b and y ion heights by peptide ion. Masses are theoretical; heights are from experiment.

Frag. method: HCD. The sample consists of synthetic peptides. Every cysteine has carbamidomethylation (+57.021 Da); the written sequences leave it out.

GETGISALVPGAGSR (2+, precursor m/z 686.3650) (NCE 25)
    187.071=3 = b2
    288.119=4 = b3
    319.172=2 = y3
    345.140=9 = b4
    447.231=2 = y5
    458.225=18 = b5
    544.284=100 = y6
    593.333=4 = y13++
    616.294=9 = b7
    643.352=35 = y7
    729.378=11 = b8
    756.436=32 = y8
    827.473=21 = y9
    828.446=21 = b9
    914.505=70 = y10
    1027.589=4 = y11
    1084.611=4 = y12

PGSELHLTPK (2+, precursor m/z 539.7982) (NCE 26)
    147.113=17 = y1
    155.081=20 = b2
    242.114=10 = b3
    244.166=100 = y2
    345.213=32 = y3
    371.156=13 = b4
    418.219=3 = b8++
    458.297=3 = y4
    462.761=22 = y8++
    466.745=5 = b9++
    484.240=13 = b5
    491.272=20 = y9++
    595.356=25 = y5
    621.299=20 = b6
    708.440=18 = y6
    734.383=25 = b7
    835.431=72 = b8
    837.483=12 = y7
    924.515=28 = y8
    932.484=3 = b9
    981.536=53 = y9

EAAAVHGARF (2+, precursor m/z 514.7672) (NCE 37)
    166.086=2 = y1
    201.087=25 = b2
    272.124=28 = b3
    294.156=56 = y5++
    322.187=3 = y2
    343.161=14 = b4
    343.690=10 = y6++
    379.209=11 = y7++
    393.224=4 = y3
    414.727=10 = y8++
    432.228=8 = b9++
    442.230=2 = b5
    450.246=72 = y4
    579.289=1 = b6
    587.305=100 = y5
    686.373=40 = y6
    757.410=29 = y7
    828.448=27 = y8
    899.485=4 = y9